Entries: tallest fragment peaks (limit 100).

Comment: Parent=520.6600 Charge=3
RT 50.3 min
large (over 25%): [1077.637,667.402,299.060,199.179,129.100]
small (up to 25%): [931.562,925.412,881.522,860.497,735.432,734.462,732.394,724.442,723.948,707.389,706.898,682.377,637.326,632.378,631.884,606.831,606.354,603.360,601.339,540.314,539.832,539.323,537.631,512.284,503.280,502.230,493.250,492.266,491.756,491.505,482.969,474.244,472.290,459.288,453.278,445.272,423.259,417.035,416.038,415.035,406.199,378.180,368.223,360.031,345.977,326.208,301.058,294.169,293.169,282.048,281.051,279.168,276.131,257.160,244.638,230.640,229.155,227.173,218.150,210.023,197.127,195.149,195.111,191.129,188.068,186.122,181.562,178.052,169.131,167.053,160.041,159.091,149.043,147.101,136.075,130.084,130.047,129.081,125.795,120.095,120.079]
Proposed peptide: LLAGKPVFKFQLAK
Conf.: high
Modified residues: none | Elemental formula: C77H126N18O16 | Monoisotopic mass: 1558.9599 Da | Intensity explained: 42% | Backbone bonds with an ion: 9 of 13 | Protein: Secretoglobin family 1D member 1 (SCGB1D1, O95968) | Location: 35-48 | Taxon: Homo sapiens | Residues whose order the peaks leave open: G4-K5, P6-V7, Q11-L12, A13-K14
Assigned peaks:
667.402  y12 2+
199.179  a2
129.100  y1-H2O
1077.637  y9
227.173  b2
723.948  y13 2+
539.323  y9 2+
120.079  Imm-F
606.354  y5
881.522  y7
734.462  y6
445.272  y12 3+
257.160  AGK internal
631.884  y11 2+
130.084  y1-NH3
218.150  y2
472.290  KPVF internal
459.288  y4

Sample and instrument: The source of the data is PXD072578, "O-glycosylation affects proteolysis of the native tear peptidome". Species sampled: Homo sapiens. No enzymatic digestion preceded the measurement of these peptides. MS instrument: Orbitrap Eclipse | fragmentation: HCD.